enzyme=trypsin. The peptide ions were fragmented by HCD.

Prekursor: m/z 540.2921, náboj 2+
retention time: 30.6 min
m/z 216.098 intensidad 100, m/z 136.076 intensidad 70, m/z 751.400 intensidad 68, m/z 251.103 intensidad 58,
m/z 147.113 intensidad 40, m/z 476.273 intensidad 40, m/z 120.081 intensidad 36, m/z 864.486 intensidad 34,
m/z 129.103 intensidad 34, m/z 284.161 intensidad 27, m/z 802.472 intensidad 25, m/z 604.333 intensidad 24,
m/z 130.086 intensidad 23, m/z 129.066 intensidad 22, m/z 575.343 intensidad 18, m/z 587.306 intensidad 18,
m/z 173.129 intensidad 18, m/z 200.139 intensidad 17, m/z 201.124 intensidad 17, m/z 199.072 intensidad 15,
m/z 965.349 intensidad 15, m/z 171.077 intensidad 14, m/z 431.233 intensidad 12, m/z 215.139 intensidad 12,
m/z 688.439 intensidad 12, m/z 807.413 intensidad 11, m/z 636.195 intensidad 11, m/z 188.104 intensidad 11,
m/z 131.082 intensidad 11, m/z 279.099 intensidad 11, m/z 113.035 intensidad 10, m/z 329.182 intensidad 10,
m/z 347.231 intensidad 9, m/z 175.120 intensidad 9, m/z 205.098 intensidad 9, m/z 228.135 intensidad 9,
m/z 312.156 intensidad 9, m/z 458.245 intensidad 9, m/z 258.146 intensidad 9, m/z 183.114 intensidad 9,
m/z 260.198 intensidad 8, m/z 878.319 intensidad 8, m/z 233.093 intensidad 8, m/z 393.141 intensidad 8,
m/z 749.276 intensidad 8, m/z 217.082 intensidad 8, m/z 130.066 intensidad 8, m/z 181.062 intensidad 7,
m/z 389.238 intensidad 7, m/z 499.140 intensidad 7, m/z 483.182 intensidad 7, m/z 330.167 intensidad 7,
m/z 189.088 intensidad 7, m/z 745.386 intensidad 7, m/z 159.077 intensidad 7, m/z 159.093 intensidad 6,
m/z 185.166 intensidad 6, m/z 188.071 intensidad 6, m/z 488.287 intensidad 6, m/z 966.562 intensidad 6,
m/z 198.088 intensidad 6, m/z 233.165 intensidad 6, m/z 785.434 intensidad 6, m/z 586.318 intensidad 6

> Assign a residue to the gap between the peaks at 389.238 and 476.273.
The step is 87.035; serine (S) has residue mass 87.032 and matches it.

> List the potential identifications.
- TNIFQSLEK	99%

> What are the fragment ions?
y1 +K = 147.113; y3 +LE = 389.238; y4 +S = 476.273; y5 +Q = 604.333; y6 +F = 751.400; y7 +I = 864.486; b2 +TN = 216.098; b3 +I = 329.182; y1-18 = 129.103; y1-17 = 130.086; y2-18 = 258.146; y5-18 = 586.318; y5-17 = 587.306; b2-18 = 198.088; b2-17 = 199.072; b3-17 = 312.156; b4-18 = 458.245; a2 = 188.104; internal SL-28 = 173.129; internal SL-18 = 183.114; internal NI-28 = 200.139; internal SL = 201.124; internal NI = 228.135; internal SLE = 330.167; imm F = 120.081

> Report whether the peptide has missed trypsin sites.
No.

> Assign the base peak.
mz=216.098; ion=b2; description=the first 2 residues (TN), charge 1+